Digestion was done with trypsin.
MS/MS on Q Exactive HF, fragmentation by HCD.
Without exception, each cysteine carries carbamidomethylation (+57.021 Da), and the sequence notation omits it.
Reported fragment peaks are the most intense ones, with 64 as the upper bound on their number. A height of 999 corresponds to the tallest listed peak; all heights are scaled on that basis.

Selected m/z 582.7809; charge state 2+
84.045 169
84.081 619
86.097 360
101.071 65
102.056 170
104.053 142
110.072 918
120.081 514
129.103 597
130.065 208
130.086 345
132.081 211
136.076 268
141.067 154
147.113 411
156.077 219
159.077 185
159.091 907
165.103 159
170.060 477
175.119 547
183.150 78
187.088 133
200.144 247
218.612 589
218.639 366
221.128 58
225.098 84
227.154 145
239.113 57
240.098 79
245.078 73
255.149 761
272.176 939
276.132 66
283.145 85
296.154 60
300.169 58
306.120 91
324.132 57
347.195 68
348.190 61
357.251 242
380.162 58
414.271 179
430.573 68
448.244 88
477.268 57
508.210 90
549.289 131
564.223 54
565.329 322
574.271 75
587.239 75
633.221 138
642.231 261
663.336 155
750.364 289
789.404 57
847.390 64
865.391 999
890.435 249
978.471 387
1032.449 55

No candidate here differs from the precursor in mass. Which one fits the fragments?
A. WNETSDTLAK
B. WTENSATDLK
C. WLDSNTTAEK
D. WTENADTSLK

C, WLDSNTTAEK.

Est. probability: 99%
Marked peaks: 147.11 -> y1 | 347.20 -> y3 | 448.24 -> y4 | 549.29 -> y5 | 663.34 -> y6 | 750.36 -> y7 | 865.39 -> y8 | 978.47 -> y9 | 300.17 -> b2 | 129.10 -> y1-H2O | 130.09 -> y1-NH3 | 847.39 -> y8-H2O | 272.18 -> a2 | 574.27 -> precursor-NH3++ | 84.05 -> Imm-E-H2O | 84.08 -> Imm-K-NH3 | 86.10 -> Imm-L/I | 102.06 -> Imm-E | 159.09 -> Imm-W